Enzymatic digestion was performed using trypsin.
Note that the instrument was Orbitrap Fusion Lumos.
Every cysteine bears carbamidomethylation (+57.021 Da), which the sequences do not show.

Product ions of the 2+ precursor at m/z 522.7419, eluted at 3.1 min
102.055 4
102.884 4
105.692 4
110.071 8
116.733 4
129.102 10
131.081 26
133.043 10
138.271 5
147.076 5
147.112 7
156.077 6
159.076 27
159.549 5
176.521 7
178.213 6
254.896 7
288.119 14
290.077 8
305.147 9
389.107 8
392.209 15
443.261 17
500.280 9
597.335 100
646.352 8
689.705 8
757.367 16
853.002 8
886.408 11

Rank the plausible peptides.
* SAECPGPAQK, probability 99%

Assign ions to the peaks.
m/z 102.06: immonium E
m/z 129.10: y1-H2O+
m/z 131.08: a2+
m/z 133.04: immonium C(cam)
m/z 147.11: y1+
m/z 159.08: b2+
m/z 288.12: b3+
m/z 290.08: internal EC
m/z 443.26: y4+
m/z 500.28: y5+
m/z 597.34: y6+
m/z 757.37: y7+
m/z 886.41: y8+

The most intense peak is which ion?
The m/z 597.335 peak is y6+, meaning the last 6 residues (PGPAQK), charge 1+.